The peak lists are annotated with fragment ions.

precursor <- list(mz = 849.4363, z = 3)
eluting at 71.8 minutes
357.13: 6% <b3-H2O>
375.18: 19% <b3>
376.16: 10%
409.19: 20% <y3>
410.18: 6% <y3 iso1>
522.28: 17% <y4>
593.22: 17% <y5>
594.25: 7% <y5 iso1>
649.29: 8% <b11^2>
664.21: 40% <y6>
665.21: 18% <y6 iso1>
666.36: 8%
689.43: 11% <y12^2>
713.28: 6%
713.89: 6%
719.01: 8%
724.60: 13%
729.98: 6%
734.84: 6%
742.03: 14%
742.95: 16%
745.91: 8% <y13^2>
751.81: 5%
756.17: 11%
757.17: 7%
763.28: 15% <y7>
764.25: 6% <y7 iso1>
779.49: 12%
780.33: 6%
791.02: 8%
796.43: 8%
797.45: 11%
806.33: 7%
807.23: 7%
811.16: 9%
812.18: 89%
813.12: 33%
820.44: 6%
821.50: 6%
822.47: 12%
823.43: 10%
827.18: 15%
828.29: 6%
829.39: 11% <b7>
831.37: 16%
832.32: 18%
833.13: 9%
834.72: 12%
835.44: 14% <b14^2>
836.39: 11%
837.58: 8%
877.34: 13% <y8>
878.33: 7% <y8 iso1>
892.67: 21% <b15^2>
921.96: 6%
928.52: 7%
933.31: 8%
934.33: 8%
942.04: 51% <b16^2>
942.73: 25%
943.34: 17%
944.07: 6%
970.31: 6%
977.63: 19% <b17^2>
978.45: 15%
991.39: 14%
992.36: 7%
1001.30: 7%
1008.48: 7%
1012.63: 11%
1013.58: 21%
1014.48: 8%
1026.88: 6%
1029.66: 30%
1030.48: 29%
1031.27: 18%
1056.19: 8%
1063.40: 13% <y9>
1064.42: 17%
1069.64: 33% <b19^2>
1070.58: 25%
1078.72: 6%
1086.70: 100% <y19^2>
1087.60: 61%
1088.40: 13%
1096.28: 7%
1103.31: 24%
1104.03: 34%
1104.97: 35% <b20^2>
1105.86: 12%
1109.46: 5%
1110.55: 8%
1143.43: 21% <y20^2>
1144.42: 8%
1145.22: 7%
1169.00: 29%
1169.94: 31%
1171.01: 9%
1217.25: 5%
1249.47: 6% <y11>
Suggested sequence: NFLPGYHQVIQGEWNVAAIAYR (99%)
Formula: C119H172N32O31
Calculated mass: 2545.2866 Da
Mass error: +0.2 ppm
Stretches of unproven order: N1-F2, P4-H7, Q8-V9, G12-E13, Y21-R22

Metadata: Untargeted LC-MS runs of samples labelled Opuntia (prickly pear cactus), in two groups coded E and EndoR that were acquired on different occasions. Cleaved with trypsin. For these spectra the fragmentation method was CID. The fragment scans are low resolution (about ±0.5 m/z).